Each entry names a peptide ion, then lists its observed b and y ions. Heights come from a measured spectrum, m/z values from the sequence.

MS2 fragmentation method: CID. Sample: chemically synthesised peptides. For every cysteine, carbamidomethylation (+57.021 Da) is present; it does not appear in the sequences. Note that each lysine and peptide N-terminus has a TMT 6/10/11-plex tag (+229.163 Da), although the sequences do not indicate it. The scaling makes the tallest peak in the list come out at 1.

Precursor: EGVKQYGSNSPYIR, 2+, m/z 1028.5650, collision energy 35
359.213 0.08 "b1"
416.234 0.06 "b2"
515.303 0.07 "b3"
548.319 0.14 "y4"
635.351 0.09 "y5"
711.393 0.07 "b9 2+"
749.394 0.05 "y6"
754.909 0.21 "b10 2+"
771.417 0.11 "y11 2+"
803.435 0.02 "b11 2+"
820.952 0.03 "y12 2+"
836.426 0.10 "y7"
849.462 1.00 "y13 2+"
872.561 0.22 "b4"
884.967 0.34 "b12 2+"
893.448 0.19 "y8"
941.509 0.32 "b13 2+"
1000.619 0.22 "b5"
1056.511 0.18 "y9"
1163.682 0.14 "b6"
1184.569 0.19 "y10"
1220.704 0.10 "b7"
1307.736 0.04 "b8"
1421.779 0.17 "b9"
1508.811 0.22 "b10"
1541.827 0.20 "y11"
1640.896 0.02 "y12"
1697.917 0.24 "y13"
1768.927 0.07 "b12"
1882.011 0.16 "b13"

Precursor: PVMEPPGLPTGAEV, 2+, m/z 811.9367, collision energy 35
327.223 0.03 "b1"
426.291 0.03 "b2"
557.332 0.06 "b3"
573.288 0.60 "y6"
686.374 0.54 "b4"
743.393 0.01 "y8"
783.427 0.30 "b5"
840.446 0.02 "y9"
937.501 0.44 "y10"
1050.586 1.00 "b8"
1066.542 0.05 "y11"
1197.582 0.02 "y12"
1248.686 0.02 "b10"
1305.707 0.01 "b11"
1376.745 0.07 "b12"

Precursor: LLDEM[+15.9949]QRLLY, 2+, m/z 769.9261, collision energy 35
343.254 0.11 "b1"
456.338 0.11 "b2"
566.305 0.22 "b7 2+"
571.365 1.00 "b3"
622.847 0.22 "b8 2+"
679.389 0.56 "b9 2+"
700.408 0.22 "b4"
968.487 0.56 "y7"
1196.598 0.11 "y9"

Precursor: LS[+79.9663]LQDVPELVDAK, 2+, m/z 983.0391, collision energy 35
343.254 0.11 "b1"
376.276 0.36 "y1"
447.313 0.62 "y2"
452.271 0.09 "y6 2+"
500.797 0.01 "y7 2+"
510.253 0.04 "b2"
562.340 0.14 "y3"
607.845 0.02 "y9 2+"
623.337 0.05 "b3"
661.408 0.08 "y4"
671.874 0.08 "y10 2+"
751.395 0.12 "b4"
774.492 0.16 "y5"
811.916 0.05 "y12 2+"
866.422 0.33 "b5"
903.535 0.12 "y6"
965.491 0.93 "b6"
1000.588 1.00 "y7"
1062.543 0.02 "b7"
1099.656 0.89 "y8"
1191.586 0.05 "b8"
1214.683 0.21 "y9"
1304.670 0.03 "b9"
1342.742 0.13 "y10"
1403.739 0.08 "b10"
1455.826 0.17 "y11"
1518.765 0.13 "b11"
1589.802 0.04 "b12"
1622.824 0.03 "y12"

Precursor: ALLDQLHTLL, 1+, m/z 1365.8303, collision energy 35
414.291 0.04 "b2"
483.293 0.01 "y4"
527.375 0.08 "b3"
642.402 0.70 "b4"
724.435 0.03 "y6"
770.461 0.55 "b5"
839.462 0.05 "y7"
883.545 0.92 "b6"
952.546 0.03 "y8"
1020.604 0.79 "b7"
1065.630 0.09 "y9"
1121.652 0.84 "b8"
1234.736 1.00 "b9"

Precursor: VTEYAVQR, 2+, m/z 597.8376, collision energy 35
175.119 0.13 "y1"
303.178 0.05 "y2"
329.239 0.29 "b1"
402.246 0.05 "y3"
430.286 0.09 "b2"
473.283 0.07 "y4"
559.329 0.58 "b3"
636.346 0.60 "y5"
722.392 0.35 "b4"
765.389 0.16 "y6"
793.429 0.94 "b5"
866.437 1.00 "y7"
892.498 0.79 "b6"
1020.556 0.51 "b7"

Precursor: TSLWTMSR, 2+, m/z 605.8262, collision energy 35
175.119 0.09 "y1"
262.151 0.06 "y2"
331.218 0.19 "b1"
340.663 0.02 "y5 2+"
393.191 0.08 "y3"
418.250 0.24 "b2"
440.721 0.01 "y7 2+"
494.239 0.20 "y4"
531.334 0.47 "b3"
680.318 0.39 "y5"
717.413 0.75 "b4"
793.403 0.26 "y6"
818.461 1.00 "b5"
880.435 0.72 "y7"
949.501 0.46 "b6"
1036.533 0.49 "b7"

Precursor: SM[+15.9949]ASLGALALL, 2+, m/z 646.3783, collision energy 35
245.186 0.25 "y2"
429.307 0.25 "y4"
535.275 0.25 "b3"
863.449 0.50 "b7"
976.534 0.50 "b8"
1047.571 1.00 "b9"

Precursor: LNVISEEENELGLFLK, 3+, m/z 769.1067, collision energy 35
343.254 0.03 "b1"
375.260 0.03 "y4 2+"
376.276 1.00 "y1"
457.297 0.02 "b2"
460.313 0.03 "y6 2+"
489.360 0.90 "y2"
556.366 0.05 "b3"
581.855 0.05 "y8 2+"
636.428 0.79 "y3"
669.450 0.21 "b4"
710.898 0.07 "y10 2+"
749.512 0.16 "y4"
756.482 0.07 "b5"
806.534 0.33 "y5"
885.524 0.05 "b6"
919.618 0.07 "y6"
1014.567 0.05 "b7"
1143.609 0.07 "b8"
1162.703 0.03 "y8"
1386.695 0.03 "b10"
1499.779 0.02 "b11"

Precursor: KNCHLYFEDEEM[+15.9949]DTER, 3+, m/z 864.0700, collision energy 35
405.209 0.30 "y3"
431.254 0.10 "b3 2+"
499.784 0.80 "b4 2+"
556.326 0.70 "b5 2+"
637.858 0.70 "b6 2+"
667.272 0.10 "y5"
711.392 0.40 "b7 2+"
775.913 0.60 "b8 2+"
796.314 0.10 "y6"
833.427 1.00 "b9 2+"
897.948 0.30 "b10 2+"
925.357 0.30 "y7"
962.469 0.30 "b11 2+"
998.561 0.10 "b4"
1040.384 0.20 "y8"
1093.500 0.50 "b13 2+"
1169.426 0.10 "y9"
1208.546 0.30 "b15 2+"
1316.495 0.20 "y10"
1479.558 0.30 "y11"

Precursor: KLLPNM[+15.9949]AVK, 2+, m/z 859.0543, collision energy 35
376.276 0.42 "y1"
475.344 0.11 "y2"
512.850 0.03 "b5 2+"
546.381 0.09 "y3"
586.367 0.06 "b6 2+"
587.428 0.41 "b1"
621.886 0.08 "b7 2+"
671.420 0.08 "b8 2+"
693.417 0.03 "y4"
700.512 0.36 "b2"
807.460 0.02 "y5"
813.596 1.00 "b3"
904.512 0.54 "y6"
910.649 0.02 "b4"
1017.596 0.16 "y7"
1024.692 0.08 "b5"
1130.681 0.21 "y8"
1171.727 0.04 "b6"
1242.764 0.06 "b7"
1341.833 0.24 "b8"